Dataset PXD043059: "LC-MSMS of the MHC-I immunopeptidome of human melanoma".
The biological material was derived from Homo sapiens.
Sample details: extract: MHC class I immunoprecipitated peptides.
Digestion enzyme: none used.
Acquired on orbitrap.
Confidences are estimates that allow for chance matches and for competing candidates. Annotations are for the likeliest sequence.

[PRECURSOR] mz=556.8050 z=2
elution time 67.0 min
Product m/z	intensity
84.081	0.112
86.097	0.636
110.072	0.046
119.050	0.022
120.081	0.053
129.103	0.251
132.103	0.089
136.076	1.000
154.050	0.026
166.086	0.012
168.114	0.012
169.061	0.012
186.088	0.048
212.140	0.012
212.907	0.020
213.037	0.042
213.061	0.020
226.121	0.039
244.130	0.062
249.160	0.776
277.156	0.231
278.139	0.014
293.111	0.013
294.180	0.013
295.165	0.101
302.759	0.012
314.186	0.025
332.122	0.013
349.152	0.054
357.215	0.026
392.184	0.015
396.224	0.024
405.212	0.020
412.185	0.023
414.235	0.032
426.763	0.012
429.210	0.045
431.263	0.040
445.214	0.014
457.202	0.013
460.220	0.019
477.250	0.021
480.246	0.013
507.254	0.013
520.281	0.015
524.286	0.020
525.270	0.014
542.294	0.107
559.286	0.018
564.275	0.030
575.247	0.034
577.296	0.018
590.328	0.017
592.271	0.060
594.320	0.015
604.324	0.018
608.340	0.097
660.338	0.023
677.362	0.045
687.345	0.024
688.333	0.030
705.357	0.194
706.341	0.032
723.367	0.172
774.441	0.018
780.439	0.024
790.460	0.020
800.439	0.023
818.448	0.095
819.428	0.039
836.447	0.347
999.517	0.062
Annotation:
| m/z | ion |
|---|---|
| 132.103 | y1 +L |
| 295.165 | y2 +Y |
| 480.246 | y4 +GQ |
| 608.340 | y5 +K |
| 723.367 | y6 +D |
| 836.447 | y7 +I |
| 999.517 | y8 +Y |
| 277.156 | b2 +LY |
| 818.448 | b7 |
| 405.212 | y3-H2O |
| 705.357 | y6-H2O |
| 706.341 | y6-NH3 |
| 819.428 | y7-NH3 |
| 800.439 | b7-H2O |
| 249.160 | a2 |
| 186.088 | int(GQ) |
| 244.130 | int(DK) |
| 349.152 | int(GQY) |
| 357.215 | int(IDK) |
| 392.184 | int(YID) |
| 414.235 | int(IDKG) |
| 429.210 | int(DKGQ) |
| 520.281 | int(YIDK) |
| 84.081 | immonium K-NH3 |
| 86.097 | immonium L/I |
| 136.076 | immonium Y |
First choice: LYIDKGQYL (prob. 99%)
Calculated mass: 1111.5914 Da | Mass error: +3.7 ppm | Precursor neutral mass: 1111.595 Da